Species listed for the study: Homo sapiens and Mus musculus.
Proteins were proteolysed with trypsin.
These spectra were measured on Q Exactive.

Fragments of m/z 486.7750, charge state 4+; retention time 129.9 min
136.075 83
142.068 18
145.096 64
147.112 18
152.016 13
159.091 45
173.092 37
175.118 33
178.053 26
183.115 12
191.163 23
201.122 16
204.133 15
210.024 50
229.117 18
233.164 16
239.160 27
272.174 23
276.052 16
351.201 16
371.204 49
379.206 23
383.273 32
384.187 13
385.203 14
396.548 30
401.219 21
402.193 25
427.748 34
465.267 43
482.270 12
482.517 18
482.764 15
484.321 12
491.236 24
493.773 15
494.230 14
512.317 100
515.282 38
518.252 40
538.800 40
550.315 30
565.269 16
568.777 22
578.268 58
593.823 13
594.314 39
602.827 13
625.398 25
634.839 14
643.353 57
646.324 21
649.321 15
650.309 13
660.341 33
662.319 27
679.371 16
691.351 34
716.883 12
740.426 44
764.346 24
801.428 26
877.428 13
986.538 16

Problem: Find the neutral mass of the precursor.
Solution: Using (m/z − 1.00728) × 4, the mass is 1943.071 Da.

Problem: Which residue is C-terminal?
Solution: Arginine [R].

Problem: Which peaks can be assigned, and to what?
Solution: y1 = 175.118 | b3 = 383.273 | y7++ = 401.219 | y8++ = 465.267 | precursor-H2O++++ = 482.270 | precursor-NH3++++ = 482.517 | precursor-NH3++++ iso1 = 482.764 | a4 = 484.321 | b4 = 512.317 | y9++ = 538.800 | y10-NH3++ = 594.314 | y10++ = 602.827 | b5 = 625.398 | y11++ = 660.341 | y12++ = 716.883 | b6 = 740.426 | y7 = 801.428

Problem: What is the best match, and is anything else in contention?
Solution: RILELDQFKGQQGQKR, probability 99%

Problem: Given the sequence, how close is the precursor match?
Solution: The error is +0.4 ppm relative to the theoretical m/z of 486.7748.